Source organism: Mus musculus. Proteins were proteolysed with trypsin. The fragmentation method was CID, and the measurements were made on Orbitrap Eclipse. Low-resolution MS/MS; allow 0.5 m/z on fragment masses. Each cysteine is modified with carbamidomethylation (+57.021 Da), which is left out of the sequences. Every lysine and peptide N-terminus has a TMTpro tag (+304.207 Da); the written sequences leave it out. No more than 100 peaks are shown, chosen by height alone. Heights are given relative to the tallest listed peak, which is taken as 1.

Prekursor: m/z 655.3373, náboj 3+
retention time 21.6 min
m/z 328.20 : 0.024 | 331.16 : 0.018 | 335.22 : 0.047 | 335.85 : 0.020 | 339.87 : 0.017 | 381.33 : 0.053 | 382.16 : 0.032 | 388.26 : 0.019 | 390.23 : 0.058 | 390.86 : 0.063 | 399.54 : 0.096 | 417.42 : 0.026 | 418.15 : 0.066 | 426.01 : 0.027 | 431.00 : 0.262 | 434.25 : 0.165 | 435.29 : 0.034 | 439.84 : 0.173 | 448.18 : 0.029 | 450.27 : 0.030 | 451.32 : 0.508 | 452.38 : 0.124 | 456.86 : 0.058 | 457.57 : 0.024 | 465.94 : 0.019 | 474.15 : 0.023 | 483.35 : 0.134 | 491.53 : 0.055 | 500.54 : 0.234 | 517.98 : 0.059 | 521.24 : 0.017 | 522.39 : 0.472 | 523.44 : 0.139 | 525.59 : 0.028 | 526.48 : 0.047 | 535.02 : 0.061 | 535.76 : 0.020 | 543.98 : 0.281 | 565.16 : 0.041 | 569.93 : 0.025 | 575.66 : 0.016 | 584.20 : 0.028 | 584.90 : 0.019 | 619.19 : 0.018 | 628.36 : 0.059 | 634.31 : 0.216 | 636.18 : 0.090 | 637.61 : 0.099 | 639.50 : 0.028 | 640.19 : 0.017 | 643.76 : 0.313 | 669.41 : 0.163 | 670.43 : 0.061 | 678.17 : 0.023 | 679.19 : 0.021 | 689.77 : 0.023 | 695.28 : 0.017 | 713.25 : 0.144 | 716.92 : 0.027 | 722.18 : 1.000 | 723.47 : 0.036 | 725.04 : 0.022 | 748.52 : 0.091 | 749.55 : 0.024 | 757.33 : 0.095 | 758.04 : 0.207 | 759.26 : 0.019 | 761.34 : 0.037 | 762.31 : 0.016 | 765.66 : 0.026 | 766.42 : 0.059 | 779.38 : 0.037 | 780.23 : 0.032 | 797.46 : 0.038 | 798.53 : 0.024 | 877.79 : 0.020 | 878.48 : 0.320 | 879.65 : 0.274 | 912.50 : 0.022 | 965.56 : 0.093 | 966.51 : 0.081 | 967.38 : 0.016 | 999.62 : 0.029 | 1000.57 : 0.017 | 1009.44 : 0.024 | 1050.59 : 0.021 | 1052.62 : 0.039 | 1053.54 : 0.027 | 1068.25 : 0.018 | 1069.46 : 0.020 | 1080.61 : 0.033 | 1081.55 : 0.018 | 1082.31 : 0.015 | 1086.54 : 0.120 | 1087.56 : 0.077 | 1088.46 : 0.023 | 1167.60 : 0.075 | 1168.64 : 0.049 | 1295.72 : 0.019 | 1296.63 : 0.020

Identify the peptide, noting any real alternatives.
1. EPM[Oxidation]TVSSDQM[Oxidation]AK (99%)

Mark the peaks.
335.22 y3^2+, 399.54 y4^2+, 434.25 b1, 435.29 b1 iso1, 439.84 b5^2+, 451.32 y1, 452.38 y1 iso1, 483.35 b6^2+, 500.54 y6^2+, 522.39 y2, 523.44 y2 iso1, 543.98 y7^2+, 643.76 y9^2+, 669.41 y3, 670.43 y3 iso1, 722.18 b10^2+, 748.52 b11-H2O^2+, 779.38 b4, 797.46 y4, 798.53 y4 iso1, 878.48 b5, 912.50 y5, 965.56 b6, 999.62 y6, 1000.57 y6 iso1, 1052.62 b7, 1053.54 b7 iso1, 1086.54 y7, 1087.56 y7 iso1, 1167.60 b8

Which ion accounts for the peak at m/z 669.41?
m/z 669.41 represents y3, namely the last 3 residues (MAK), charge 1+.